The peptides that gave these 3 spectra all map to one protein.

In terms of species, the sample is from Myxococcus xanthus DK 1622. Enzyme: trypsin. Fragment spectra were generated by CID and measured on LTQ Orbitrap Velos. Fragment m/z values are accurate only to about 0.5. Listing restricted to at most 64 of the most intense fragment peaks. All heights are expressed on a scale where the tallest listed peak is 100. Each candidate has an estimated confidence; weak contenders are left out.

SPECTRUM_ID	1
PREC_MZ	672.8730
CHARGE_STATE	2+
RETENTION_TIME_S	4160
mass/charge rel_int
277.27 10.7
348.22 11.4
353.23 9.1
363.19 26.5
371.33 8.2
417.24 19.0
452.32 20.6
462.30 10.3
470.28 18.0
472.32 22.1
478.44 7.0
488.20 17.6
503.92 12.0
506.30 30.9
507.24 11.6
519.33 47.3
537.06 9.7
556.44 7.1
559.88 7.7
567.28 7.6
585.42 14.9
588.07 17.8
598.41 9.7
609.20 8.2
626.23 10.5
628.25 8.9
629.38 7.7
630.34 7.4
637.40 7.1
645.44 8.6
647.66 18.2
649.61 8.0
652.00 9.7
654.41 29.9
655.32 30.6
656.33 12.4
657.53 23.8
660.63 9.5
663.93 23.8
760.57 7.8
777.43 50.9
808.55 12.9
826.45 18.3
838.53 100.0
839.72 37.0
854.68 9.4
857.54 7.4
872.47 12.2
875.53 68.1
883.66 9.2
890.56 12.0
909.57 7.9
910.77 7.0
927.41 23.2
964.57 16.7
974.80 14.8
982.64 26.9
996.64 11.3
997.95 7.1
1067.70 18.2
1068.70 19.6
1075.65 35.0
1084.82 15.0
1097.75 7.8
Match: GLVTVDLQGVDTK
Confidence: confident, 99%
Peak labels:
353.23 → b4-H2O+
363.19 → y3+
371.33 → b4+
452.32 → b5-H2O+
462.30 → y4+
470.28 → b5+
519.33 → y5+
567.28 → b6-H2O+
585.42 → b6+
588.07 → y11++
663.93 → precursor-H2O++
760.57 → y7+
808.55 → b8-H2O+
826.45 → b8+
857.54 → y8-H2O+
875.53 → y8+
883.66 → b9+
964.57 → b10-H2O+
982.64 → b10+
1075.65 → y10+
1097.75 → b11+

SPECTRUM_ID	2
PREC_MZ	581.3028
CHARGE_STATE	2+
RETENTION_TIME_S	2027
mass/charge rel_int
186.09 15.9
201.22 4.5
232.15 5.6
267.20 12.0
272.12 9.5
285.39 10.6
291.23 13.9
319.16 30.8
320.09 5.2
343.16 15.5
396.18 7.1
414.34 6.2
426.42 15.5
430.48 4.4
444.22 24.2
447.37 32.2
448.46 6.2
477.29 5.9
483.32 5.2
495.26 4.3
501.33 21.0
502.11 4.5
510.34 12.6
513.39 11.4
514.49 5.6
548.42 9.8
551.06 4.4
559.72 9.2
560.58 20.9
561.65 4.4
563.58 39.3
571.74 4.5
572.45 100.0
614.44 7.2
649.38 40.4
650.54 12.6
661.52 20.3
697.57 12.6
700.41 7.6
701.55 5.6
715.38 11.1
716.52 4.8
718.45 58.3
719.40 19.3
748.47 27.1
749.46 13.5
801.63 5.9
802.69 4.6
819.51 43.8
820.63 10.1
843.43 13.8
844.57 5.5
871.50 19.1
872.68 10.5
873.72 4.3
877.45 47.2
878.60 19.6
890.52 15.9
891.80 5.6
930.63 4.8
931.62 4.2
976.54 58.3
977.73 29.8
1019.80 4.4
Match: AAEATGTLQSGR
Confidence: probable, 90%
Peak labels:
232.15 → y2+
272.12 → b3+
319.16 → y3+
343.16 → b4+
426.42 → b5-H2O+
444.22 → b5+
447.37 → y4+
448.46 → y4+ isotope
483.32 → b6-H2O+
501.33 → b6+
510.34 → y10++
560.58 → y5+
561.65 → y5+ isotope
572.45 → precursor-H2O++
661.52 → y6+
700.41 → y7-H2O+
715.38 → b8+
716.52 → b8+ isotope
718.45 → y7+
719.40 → y7+ isotope
801.63 → y8-H2O+
819.51 → y8+
820.63 → y8+ isotope
843.43 → b9+
844.57 → b9+ isotope
890.52 → y9+
930.63 → b10+

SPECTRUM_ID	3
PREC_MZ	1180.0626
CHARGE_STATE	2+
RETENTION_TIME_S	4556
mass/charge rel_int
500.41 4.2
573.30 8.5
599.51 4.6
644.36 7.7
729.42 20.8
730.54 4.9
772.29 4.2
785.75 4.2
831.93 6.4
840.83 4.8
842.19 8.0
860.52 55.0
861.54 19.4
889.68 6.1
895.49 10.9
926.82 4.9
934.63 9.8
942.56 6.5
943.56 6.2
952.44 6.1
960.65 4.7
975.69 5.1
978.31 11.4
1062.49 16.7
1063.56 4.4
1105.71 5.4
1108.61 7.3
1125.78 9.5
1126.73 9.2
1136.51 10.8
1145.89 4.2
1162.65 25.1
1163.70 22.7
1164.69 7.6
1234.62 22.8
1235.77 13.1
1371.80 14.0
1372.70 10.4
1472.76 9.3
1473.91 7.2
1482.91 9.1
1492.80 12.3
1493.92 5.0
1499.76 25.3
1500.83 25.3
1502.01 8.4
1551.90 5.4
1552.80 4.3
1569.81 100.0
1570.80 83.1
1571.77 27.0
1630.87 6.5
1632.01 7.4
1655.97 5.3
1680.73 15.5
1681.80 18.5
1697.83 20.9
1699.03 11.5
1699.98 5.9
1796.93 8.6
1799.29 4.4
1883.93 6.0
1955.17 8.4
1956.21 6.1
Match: SGFIASVQPTHATSDMPWAEAR
Confidence: confident, 99%
Peak labels:
644.36 → b7-H2O+
729.42 → y6+
730.54 → y6+ isotope
860.52 → y7+
861.54 → y7+ isotope
942.56 → y17++
960.65 → a10+
975.69 → y8+
978.31 → y18++
1062.49 → y9+
1063.56 → y9+ isotope
1108.61 → b11-NH3+
1125.78 → b11+
1136.51 → y21++
1234.62 → y11+
1235.77 → y11+ isotope
1371.80 → y12+
1372.70 → y12+ isotope
1472.76 → y13+
1473.91 → y13+ isotope
1499.76 → b15+
1500.83 → b15+ isotope
1551.90 → y14-H2O+
1569.81 → y14+
1570.80 → y14+ isotope
1630.87 → b16+
1632.01 → b16+ isotope
1680.73 → y15-NH3+
1681.80 → y15-NH3+ isotope
1697.83 → y15+
1796.93 → y16+
1883.93 → y17+
1955.17 → y18+
1956.21 → y18+ isotope

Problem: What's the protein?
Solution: Lipoprotein (MXAN_0659, Q1DEJ6).

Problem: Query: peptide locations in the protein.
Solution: GLVTVDLQGVDTK (143-155), AAEATGTLQSGR (416-427), SGFIASVQPTHATSDMPWAEAR (447-468).

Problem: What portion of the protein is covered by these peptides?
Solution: Coverage by residue: 47 of 600 (8%).